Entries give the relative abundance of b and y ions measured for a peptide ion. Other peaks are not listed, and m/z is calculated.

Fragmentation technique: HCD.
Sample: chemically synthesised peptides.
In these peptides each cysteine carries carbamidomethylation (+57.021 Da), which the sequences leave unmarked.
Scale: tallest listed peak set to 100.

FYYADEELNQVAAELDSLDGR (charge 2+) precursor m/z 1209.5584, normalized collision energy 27
1046.511 100 y10
1145.580 55 y11
975.474 46 y9
1387.681 45 y13
347.167 43 y3
662.310 35 y6
904.437 31 y8
232.140 28 y2
1500.765 28 y14
547.283 27 y5
775.394 25 y7
311.139 24 b2
474.202 16 b3
460.251 9 y4
1873.877 8 y17
1629.808 7 y15
789.309 7 b6
175.119 7 y1
918.352 6 b7
1372.606 5 b11

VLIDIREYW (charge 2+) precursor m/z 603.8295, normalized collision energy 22
994.499 100 y7
213.160 65 b2
881.415 51 y6
1002.562 27 b8
497.753 24 y7^2+
205.097 20 y1
766.388 15 y5
1107.583 9 y8
326.244 9 b3
653.304 9 y4
441.271 7 b4
554.295 6 y8^2+
839.499 6 b7
368.160 4 y2
501.785 3 b8^2+
710.456 3 b6
497.203 1 y3
420.253 1 b7^2+

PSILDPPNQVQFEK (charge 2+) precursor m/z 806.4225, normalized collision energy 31
1086.558 100 y9
526.287 48 b5
298.176 32 b3
185.092 29 b2
543.783 15 y9^2+
1201.585 12 y10
989.505 11 y8
411.260 8 b4
147.113 8 y1
892.452 6 y7
1314.669 6 y11
551.282 6 y4
423.224 5 y3
962.494 4 b9
778.409 3 y6
650.351 2 y5
623.340 2 b6
495.256 2 y8^2+
276.155 2 y2

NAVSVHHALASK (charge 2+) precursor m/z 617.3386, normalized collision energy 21
949.521 100 y9
524.799 84 y10^2+
763.421 66 y7
285.156 54 b3
475.264 38 y9^2+
186.087 35 b2
626.362 31 y6
1000.532 27 b10
234.145 25 y2
1048.590 22 y10
929.495 21 b9
560.317 21 y11^2+
862.489 18 y8
305.182 18 y3
544.286 15 b11^2+
489.303 13 y5
816.411 10 b8
418.266 10 y4
372.188 10 b4
745.374 9 b7
147.113 9 y1
500.770 9 b10^2+
471.256 5 b5
1087.564 4 b11

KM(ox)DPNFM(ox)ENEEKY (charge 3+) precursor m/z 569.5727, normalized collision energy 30
602.260 100 b5
182.081 59 y1
749.329 56 b6
811.347 54 y6
391.165 44 b3
310.176 38 y2
682.304 31 y5
958.382 28 y7
375.168 18 b6^2+
439.219 17 y3
553.229 14 y8^2+
568.261 13 y4
448.686 13 b7^2+
658.777 10 y10^2+
479.695 9 y7^2+
276.138 8 b2
1105.451 7 y8
634.750 6 b10^2+
896.364 6 b7
301.634 6 b5^2+
488.217 5 b4

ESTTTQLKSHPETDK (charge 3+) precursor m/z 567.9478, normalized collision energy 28
743.381 100 y13^2+
642.333 98 y11^2+
692.857 77 y12^2+
589.283 74 y5
786.897 41 y14^2+
295.145 31 y5^2+
591.809 29 y10^2+
527.780 25 y9^2+
778.365 25 b14^2+
147.113 24 y1
471.238 19 y8^2+
217.082 16 b2
813.374 14 y7
363.187 12 y3
407.190 9 y7^2+
726.342 8 y6
941.469 7 y8
557.280 7 b10^2+
670.328 6 b12^2+
363.674 6 y6^2+
492.230 5 y4
262.140 4 y2
1054.553 3 y9
761.368 2 b7

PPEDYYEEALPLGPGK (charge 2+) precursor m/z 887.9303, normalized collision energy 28
568.345 100 y6
358.208 58 y4
301.187 52 y3
1207.515 45 b10
439.182 33 b4
839.404 33 y15^2+
1094.431 20 b9
1010.552 16 y10
1417.652 15 b12
1474.674 14 b13
1336.678 14 y12
147.113 14 y1
894.352 14 b7
1173.615 13 y11
602.246 12 b5
1023.394 9 b8
681.429 8 y7
881.509 8 y9
752.466 8 y8
324.155 7 b3
765.309 6 b6
195.113 5 b2